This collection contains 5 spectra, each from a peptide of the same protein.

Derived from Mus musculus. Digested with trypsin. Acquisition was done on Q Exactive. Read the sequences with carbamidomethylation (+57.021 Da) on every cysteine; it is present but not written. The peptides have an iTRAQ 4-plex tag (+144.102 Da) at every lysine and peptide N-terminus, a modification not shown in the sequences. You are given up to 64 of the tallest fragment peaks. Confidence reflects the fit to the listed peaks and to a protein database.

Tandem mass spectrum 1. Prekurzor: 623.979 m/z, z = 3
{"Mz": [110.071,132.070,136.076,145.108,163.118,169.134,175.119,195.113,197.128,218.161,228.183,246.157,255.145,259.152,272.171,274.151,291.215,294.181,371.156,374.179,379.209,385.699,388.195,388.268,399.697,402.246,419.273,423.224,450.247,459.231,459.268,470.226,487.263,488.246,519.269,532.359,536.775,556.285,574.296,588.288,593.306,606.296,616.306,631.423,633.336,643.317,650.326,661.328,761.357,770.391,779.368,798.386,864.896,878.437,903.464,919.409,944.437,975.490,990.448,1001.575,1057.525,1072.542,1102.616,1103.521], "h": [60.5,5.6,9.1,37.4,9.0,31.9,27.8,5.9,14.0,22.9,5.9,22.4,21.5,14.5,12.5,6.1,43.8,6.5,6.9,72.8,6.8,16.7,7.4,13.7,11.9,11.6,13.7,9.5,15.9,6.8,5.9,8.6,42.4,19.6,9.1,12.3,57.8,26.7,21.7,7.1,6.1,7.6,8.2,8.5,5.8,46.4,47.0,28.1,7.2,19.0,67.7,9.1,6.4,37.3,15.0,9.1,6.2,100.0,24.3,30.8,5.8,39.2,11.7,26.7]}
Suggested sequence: NDISSHPPVEGSYAPR (0.99)
Annotated peaks:
  110.071 immonium H
  136.076 immonium Y
  145.108 cleaved tag
  169.134 int. PV-CO
  175.119 y1
  195.113 int. PP
  197.128 int. PV
  255.145 y2-NH3
  259.152 b1
  272.171 y2
  294.181 int. PPV
  374.179 b2
  399.697 b6^2
  423.224 int. PPVE
  459.268 a3
  470.226 int. PVEGS
  487.263 b3
  488.246 y9^2
  536.775 y10^2
  556.285 b4-H2O
  574.296 b4
  593.306 y5
  633.336 a5
  643.317 b5-H2O
  650.326 y6
  661.328 b5
  761.357 y7-H2O
  770.391 a6
  779.368 y7
  798.386 b6
  878.437 y8
  975.490 y9
  1072.542 y10

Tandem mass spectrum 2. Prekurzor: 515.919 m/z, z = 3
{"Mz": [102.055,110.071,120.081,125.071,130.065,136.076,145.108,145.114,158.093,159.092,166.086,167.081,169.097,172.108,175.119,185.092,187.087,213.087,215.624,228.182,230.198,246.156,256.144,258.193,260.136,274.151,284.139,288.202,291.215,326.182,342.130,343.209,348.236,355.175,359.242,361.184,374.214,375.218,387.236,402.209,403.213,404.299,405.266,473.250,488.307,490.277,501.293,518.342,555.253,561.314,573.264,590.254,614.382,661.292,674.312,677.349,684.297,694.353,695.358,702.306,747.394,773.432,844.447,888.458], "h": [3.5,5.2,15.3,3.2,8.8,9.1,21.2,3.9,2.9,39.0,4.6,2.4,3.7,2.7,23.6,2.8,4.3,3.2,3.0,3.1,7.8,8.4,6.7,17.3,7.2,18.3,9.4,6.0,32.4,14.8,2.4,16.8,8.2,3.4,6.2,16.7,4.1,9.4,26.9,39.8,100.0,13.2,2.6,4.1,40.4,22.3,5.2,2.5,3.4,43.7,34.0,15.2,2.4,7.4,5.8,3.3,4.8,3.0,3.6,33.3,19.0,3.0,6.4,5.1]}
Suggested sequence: DTPDEPWAFPAR (0.99)
Annotated peaks:
  102.055 immonium E
  120.081 immonium F
  145.108 cleaved tag
  158.093 y1-NH3
  159.092 immonium W
  172.108 y3^2
  175.119 y1
  246.156 y2
  260.136 b1
  326.182 y3-NH3
  342.130 int. PDE
  343.209 y3
  355.175 int. PWA
  361.184 b2
  473.250 y4-NH3
  490.277 y4
  555.253 b4-H2O
  561.314 y5
  573.264 b4
  674.312 a5
  684.297 b5-H2O
  702.306 b5
  747.394 y6
  844.447 y7

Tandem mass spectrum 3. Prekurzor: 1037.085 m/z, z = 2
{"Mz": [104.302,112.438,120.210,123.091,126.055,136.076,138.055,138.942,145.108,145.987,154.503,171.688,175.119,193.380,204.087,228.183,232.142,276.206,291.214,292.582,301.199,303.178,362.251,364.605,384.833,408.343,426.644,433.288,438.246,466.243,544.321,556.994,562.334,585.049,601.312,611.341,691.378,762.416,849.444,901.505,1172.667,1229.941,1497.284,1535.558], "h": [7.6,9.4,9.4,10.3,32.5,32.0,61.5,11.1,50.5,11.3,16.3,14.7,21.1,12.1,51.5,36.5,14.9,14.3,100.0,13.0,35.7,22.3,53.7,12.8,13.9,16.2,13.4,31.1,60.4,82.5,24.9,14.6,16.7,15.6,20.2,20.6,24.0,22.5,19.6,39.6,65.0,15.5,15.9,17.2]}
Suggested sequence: SAYYKPLLSAEEAAK (0.99)
Annotated peaks:
  136.076 immonium Y
  145.108 cleaved tag
  232.142 b1
  291.214 y1
  303.178 b2
  362.251 y2
  433.288 y3
  438.246 a3
  466.243 b3
  544.321 y4-H2O
  562.334 y4
  611.341 int. PLLSAE
  691.378 y5
  762.416 y6
  849.444 y7
  901.505 b5
  1172.667 y10

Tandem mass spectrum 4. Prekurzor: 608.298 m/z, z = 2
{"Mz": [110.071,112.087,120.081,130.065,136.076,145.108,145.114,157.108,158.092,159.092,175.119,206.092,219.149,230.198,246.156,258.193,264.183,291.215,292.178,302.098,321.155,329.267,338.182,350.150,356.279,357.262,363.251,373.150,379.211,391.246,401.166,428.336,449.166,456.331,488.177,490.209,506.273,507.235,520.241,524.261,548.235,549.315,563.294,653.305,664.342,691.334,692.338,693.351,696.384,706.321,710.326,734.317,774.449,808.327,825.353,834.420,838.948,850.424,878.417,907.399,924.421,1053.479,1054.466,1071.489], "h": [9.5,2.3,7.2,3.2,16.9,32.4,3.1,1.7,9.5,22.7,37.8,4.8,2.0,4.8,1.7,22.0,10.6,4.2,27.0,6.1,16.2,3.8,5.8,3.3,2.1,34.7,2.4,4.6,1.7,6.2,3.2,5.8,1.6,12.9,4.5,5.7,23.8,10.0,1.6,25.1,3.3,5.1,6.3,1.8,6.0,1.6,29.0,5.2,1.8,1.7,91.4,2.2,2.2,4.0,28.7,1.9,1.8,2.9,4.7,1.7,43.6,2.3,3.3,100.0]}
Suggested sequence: FVDGEWYR (0.99)
Annotated peaks:
  112.087 immonium R-NH3
  120.081 immonium F
  136.076 immonium Y
  145.108 cleaved tag
  157.108 y1-H2O
  158.092 y1-NH3
  159.092 immonium W
  175.119 y1
  264.183 a1
  292.178 b1
  302.098 int. DGE
  321.155 y2-NH3
  338.182 y2
  350.150 int. WY
  363.251 a2
  373.150 int. GEW
  391.246 b2
  401.166 int. VDGE
  488.177 int. DGEW
  506.273 b3
  507.235 y3-NH3
  524.261 y3
  563.294 b4
  653.305 y4
  664.342 a5
  692.338 b5
  710.326 y5
  808.327 y6-NH3
  825.353 y6
  850.424 a6
  878.417 b6
  907.399 y7-NH3
  924.421 y7

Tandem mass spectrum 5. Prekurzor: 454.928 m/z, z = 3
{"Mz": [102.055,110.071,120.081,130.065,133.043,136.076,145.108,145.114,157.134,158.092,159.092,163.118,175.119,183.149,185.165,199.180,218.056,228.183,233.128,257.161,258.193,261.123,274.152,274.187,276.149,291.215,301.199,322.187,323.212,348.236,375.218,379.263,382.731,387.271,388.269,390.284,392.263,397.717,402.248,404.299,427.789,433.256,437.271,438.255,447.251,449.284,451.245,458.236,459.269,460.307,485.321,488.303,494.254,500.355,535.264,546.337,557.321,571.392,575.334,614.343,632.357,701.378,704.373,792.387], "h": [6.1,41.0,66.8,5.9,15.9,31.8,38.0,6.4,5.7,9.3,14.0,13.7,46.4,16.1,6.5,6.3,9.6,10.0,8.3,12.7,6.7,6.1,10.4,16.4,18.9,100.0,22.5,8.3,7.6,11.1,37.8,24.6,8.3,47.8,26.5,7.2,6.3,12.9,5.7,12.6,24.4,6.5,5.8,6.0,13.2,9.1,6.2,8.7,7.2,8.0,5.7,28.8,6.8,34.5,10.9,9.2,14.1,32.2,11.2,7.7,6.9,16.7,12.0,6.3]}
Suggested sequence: MVLSGCAIIVR (0.99)
Annotated peaks:
  133.043 immonium C(cam)
  145.108 cleaved tag
  158.092 y1-NH3
  175.119 y1
  257.161 y2-NH3
  274.187 y2
  276.149 b1
  375.218 b2
  387.271 y3
  460.307 a3
  488.303 b3
  500.355 y4
  557.321 b4-H2O
  571.392 y5
  575.334 b4
  614.343 b5-H2O
  632.357 b5
  792.387 b6

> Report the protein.
Staphylococcal nuclease domain-containing protein 1 (Snd1, Q78PY7).

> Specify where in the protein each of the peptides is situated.
MVLSGCAIIVR (26-36), DTPDEPWAFPAR (72-83), SAYYKPLLSAEEAAK (637-651), NDISSHPPVEGSYAPR (716-731), FVDGEWYR (740-747).

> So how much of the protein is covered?
Coverage = 62/910 residues = 7%.